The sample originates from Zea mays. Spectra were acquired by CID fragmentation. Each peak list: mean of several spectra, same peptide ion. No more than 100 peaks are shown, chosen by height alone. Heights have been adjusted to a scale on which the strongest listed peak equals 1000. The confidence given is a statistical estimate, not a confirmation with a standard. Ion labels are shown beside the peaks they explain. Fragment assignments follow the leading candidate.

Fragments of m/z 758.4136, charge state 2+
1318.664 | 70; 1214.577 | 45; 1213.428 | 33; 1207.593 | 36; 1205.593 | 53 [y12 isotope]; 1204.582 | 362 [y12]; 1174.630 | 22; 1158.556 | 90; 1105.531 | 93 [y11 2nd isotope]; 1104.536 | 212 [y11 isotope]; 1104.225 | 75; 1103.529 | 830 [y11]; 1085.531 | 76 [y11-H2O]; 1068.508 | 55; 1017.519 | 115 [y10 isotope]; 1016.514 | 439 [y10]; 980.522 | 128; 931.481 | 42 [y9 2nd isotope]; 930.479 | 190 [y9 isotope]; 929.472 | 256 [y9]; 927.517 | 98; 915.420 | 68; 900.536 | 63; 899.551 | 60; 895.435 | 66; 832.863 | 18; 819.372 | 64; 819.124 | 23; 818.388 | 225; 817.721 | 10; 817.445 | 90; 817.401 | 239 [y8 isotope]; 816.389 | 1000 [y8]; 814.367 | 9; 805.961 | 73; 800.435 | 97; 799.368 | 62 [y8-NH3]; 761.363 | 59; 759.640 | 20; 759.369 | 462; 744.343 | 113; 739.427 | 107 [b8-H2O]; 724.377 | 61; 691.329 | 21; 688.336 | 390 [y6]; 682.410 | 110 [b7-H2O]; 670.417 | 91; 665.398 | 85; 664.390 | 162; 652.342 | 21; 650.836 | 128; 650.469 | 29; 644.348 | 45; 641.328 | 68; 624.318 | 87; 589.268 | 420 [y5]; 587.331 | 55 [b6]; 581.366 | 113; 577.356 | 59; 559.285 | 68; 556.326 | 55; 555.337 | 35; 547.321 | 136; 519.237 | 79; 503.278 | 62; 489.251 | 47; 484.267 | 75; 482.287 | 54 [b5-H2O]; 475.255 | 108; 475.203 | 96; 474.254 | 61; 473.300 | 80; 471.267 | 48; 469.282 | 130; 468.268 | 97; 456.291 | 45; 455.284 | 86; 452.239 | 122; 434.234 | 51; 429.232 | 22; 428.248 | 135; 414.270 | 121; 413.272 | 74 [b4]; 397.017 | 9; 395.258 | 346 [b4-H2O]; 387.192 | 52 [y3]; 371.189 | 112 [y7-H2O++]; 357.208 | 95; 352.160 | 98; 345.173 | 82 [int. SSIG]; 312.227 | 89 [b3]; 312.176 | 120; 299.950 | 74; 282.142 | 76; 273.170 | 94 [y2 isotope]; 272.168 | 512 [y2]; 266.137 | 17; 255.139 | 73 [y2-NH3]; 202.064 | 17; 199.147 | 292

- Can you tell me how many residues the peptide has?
  15 amino acid residues.

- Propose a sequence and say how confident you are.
  VVLTSSIGAVAMDPR
Confidence: 99%
Next best: -

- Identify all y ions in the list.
  y2, y3, y5, y6, y8, y9, y10, y11 and y12.

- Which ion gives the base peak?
  The peak at m/z 816.389 is y8: the last 8 residues (GAVAMDPR), charge 1+.